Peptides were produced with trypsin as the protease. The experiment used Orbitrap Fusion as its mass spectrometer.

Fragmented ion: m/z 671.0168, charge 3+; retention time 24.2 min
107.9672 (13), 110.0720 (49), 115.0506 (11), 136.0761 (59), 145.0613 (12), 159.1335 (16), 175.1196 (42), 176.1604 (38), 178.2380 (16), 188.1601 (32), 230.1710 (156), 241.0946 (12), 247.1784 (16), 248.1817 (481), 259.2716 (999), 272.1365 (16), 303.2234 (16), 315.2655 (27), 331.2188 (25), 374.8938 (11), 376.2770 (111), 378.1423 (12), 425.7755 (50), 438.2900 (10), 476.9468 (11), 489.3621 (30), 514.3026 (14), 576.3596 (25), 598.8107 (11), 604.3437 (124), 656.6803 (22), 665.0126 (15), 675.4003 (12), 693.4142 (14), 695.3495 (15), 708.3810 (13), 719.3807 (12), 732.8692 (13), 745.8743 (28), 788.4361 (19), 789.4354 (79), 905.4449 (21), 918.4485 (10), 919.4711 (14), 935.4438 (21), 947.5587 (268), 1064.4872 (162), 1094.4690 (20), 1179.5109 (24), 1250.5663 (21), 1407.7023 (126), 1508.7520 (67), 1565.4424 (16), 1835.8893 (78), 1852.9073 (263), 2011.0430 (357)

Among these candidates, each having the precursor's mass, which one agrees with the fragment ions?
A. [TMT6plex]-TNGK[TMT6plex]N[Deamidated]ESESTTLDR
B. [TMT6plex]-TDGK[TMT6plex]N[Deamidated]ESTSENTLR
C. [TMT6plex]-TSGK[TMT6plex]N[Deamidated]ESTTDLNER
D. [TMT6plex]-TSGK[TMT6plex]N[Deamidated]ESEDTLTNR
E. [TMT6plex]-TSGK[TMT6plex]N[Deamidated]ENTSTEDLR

Answer: D
Series b and y, matched ions: 2 for A, 4 for B, 6 for C, 9 for D and 6 for E.

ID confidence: 99%
Fragment ions:
2011.0430: precursor
947.5587: b5
1064.4872: y9
230.1710: cleaved tag
1407.7023: b9
604.3437: y5
1508.7520: b10
175.1196: y1
745.8743: b10-H2O++
331.2188: b1
1179.5109: y10
935.4438: y8
272.1365: y2-NH3
303.2234: a1
695.3495: b9-H2O++
665.0126: precursor-H2O+++